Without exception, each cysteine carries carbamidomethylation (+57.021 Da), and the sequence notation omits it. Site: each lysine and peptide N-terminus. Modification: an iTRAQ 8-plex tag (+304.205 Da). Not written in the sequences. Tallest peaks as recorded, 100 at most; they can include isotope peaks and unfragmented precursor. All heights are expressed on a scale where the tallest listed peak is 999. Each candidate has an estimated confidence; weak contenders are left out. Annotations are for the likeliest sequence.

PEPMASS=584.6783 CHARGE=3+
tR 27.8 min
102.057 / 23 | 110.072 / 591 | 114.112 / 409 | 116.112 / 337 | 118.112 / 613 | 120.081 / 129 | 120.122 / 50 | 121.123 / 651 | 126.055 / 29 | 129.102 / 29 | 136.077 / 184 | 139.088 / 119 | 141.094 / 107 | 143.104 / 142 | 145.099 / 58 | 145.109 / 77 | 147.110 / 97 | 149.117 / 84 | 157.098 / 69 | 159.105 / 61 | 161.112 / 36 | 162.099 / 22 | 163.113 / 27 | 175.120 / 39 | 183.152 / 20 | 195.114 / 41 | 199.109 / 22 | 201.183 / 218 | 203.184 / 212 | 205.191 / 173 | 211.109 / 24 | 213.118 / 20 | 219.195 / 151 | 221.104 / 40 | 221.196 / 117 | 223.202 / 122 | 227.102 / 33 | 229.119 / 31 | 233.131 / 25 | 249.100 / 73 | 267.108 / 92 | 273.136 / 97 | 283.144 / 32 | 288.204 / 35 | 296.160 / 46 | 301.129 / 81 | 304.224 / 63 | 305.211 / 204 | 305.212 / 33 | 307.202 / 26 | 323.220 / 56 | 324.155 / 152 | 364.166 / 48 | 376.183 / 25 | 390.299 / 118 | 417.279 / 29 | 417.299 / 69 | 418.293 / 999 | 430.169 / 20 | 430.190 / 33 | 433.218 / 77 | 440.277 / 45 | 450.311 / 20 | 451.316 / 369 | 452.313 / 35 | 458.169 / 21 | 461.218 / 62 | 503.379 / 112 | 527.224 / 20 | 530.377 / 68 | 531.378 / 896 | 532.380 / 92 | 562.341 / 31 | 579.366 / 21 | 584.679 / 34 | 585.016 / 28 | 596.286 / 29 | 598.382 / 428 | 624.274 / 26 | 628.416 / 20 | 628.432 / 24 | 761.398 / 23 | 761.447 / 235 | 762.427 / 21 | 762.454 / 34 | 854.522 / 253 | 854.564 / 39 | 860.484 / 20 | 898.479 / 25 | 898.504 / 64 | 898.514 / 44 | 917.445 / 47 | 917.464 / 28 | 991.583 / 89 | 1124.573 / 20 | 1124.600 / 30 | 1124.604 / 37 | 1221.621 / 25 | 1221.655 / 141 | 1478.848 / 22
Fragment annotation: 451.316: y1 +K | 598.382: y2 +F | 761.447: y3 +Y | 898.504: y4 +H | 1124.604: y6 +PE | 1221.655: y7 +P | 418.293: b1 +L | 531.378: b2 +L | 628.432: b3 +P | 854.522: b5 +PE | 991.583: b6 +H | 390.299: a1 | 503.379: a2 | 584.679: precursor+++ | 195.114: internal PP | 227.102: internal PE | 267.108: internal EH | 273.136: internal HY-CO | 301.129: internal HY | 324.155: internal PPE | 430.169: internal EHY | 527.224: internal PEHY | 624.274: internal PPEHY | 110.072: H immonium | 136.077: Y immonium | 305.211: cleaved tag | 114.112: reporter ion | 116.112: reporter ion | 118.112: reporter ion | 120.122: reporter ion | 121.123: reporter ion | 532.380: b2 isotope | 585.016: precursor+++ isotope | 762.454: y3 isotope
Match: LLPPEHYFK
Match probability: 99%
PTMs: only the fixed ones
Theoretical neutral mass: 1751.0232 Da
Matched intensity: 67%
Bonds covered: 7 of 8
Neutral mass: 1751.013 Da

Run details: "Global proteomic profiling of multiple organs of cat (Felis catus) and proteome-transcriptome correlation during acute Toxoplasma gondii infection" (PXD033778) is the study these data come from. The biological source of the sample is Felis catus. Enzyme: trypsin. Mass spectrometer: TripleTOF 5600.